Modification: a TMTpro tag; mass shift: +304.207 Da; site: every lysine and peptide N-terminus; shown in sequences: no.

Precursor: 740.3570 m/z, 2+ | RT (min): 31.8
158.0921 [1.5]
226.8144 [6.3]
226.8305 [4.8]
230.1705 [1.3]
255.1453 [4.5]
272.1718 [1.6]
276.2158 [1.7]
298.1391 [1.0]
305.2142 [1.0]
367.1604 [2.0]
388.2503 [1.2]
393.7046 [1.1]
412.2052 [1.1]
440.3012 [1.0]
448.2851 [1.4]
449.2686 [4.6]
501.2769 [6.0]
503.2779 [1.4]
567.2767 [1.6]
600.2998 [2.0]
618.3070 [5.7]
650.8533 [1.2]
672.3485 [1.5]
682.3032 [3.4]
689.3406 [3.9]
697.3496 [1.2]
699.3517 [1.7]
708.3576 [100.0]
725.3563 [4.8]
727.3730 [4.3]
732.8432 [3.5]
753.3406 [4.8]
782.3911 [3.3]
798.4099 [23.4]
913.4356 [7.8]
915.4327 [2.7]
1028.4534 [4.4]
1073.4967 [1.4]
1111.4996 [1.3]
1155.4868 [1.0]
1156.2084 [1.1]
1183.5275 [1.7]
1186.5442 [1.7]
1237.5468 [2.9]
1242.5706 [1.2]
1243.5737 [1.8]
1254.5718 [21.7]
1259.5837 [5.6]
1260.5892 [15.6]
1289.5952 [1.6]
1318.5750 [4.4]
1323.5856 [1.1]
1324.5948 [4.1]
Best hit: M[Oxidation]DDAPEASAPR
Reliability: high
Modifications: oxidation on M1
Chemical formula: C54[13C]7H99N15[15N]2O23S
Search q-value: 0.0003
Protein match: S1 motif domain-containing protein (Bd0954, Q6MPA5)
Position in protein: 719-729
Species: Bdellovibrio bacteriovorus
Order taken from the database: M1-D2, P5-E6, A7-A9, P10-R11
Peak identities:
158.0921 → y_1-NH3
255.1453 → y_2-NH3
272.1718 → y_2
298.1391 → int(APE)
305.2142 → intact tag
501.2769 → y_5
503.2779 → b_2-CH4SO
567.2767 → b_2
618.3070 → b_3-CH4SO
682.3032 → b_3
689.3406 → b_4-CH4SO
708.3576 → prec-CH4SO++
727.3730 → y_7
753.3406 → b_4
798.4099 → y_8
913.4356 → y_9
915.4327 → b_6-CH4SO

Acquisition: The biological source of the sample is Bdellovibrio bacteriovorus HD100. Conditions of this sample: strain: HD100 and K-12 MG1655; material: cell pellet; genotype: wild type; medium: Ca/HEPES buffer. Peptides were generated by digestion with trypsin. Acquired on Orbitrap Fusion Lumos.